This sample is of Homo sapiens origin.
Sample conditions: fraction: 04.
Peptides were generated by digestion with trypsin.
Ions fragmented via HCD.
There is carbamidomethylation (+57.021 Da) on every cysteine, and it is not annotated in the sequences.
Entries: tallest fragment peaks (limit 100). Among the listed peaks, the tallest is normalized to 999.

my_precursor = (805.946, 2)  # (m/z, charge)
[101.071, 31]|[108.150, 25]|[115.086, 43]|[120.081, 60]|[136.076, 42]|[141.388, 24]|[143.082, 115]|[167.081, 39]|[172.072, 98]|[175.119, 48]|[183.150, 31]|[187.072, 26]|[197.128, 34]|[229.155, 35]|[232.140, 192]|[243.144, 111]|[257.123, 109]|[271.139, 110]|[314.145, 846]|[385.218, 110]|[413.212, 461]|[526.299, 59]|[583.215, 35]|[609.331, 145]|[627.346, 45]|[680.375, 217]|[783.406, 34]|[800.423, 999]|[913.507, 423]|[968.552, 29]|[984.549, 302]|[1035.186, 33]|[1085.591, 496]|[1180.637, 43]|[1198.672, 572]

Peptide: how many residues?
16 residues in total.

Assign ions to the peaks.
175.119 (y_1), 232.140 (y_2), 800.423 (y_8), 913.507 (y_9), 984.549 (y_10), 1085.591 (y_11), 1198.672 (y_12), 143.082 (b_1), 257.123 (b_2), 314.145 (b_3), 413.212 (b_4), 526.299 (b_5), 627.346 (b_6), 783.406 (y_8-NH3), 609.331 (b_6-H2O), 680.375 (b_7-H2O), 115.086 (a_1), 385.218 (a_4), 172.072 (internal NG), 187.072 (internal AD), 197.128 (internal PV), 271.139 (internal NGV)

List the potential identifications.
(+43.01)-VNGVLTALPVSVADGR
ID confidence: confident, 99%
Alternative assignments: none found

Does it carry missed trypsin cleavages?
Zero.

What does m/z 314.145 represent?
That's b_3 at m/z 314.145, in other words the first 3 residues (VNG), charge 1+.

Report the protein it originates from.
IgGFc-binding protein (FCGBP, Q9Y6R7), residues 1756 to 1771.

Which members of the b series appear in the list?
b1, b2, b3, b4, b5 and b6.